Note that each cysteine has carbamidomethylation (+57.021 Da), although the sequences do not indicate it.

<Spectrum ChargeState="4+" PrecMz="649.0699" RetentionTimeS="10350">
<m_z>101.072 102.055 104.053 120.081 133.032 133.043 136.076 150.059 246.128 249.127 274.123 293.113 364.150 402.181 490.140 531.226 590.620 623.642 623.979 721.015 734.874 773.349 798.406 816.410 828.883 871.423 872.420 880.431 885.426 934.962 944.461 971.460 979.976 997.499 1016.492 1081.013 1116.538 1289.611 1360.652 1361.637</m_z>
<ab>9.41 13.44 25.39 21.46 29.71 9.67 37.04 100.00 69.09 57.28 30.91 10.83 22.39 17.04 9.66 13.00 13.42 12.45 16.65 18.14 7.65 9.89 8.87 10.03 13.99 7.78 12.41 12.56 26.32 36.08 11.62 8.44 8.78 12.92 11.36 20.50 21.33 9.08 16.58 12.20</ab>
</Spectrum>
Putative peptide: CLQELEVPHFHHELVYEAIVM, 99%
Modifications: only the fixed ones
Elemental formula: C118H177N29O33S2
Calculated monoisotopic mass: 2592.2505 Da
Mass error: -0.0 ppm
Matched intensity: 80%
Protein match: Programmed cell death protein 4 (PDCD4, Q98TX3)
Location: 348-368
Taxon: Gallus gallus
Observed mass: 2592.250 Da
Stretches of unproven order: C1-L2, L5-E6, P8-E13
Fragment ions: immonium Q 101.07; immonium E 102.06; immonium M 104.05; immonium F 120.08; a1 133.04; immonium Y 136.08; y1 150.06; a2 246.13; y2 249.13; b2 274.12; int. YE 293.11; int. YEA 364.15; b3 402.18; b4 531.23; b14(3+) 590.62; b15(3+) 623.64; b15(3+) 13C 623.98; b17(3+) 721.02; b6 773.35; b13(2+) 828.88; b7 872.42; b14(2+) 885.43; b15(2+) 934.96; b16(2+) 1016.49; b17(2+) 1081.01; b18(2+) 1116.54

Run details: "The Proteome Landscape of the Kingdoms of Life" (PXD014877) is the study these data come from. Conditions of this sample: organism: Gallus gallus; fraction: high-pH fraction 7. Digest: trypsin. Data were collected with HCD fragmentation on Q Exactive.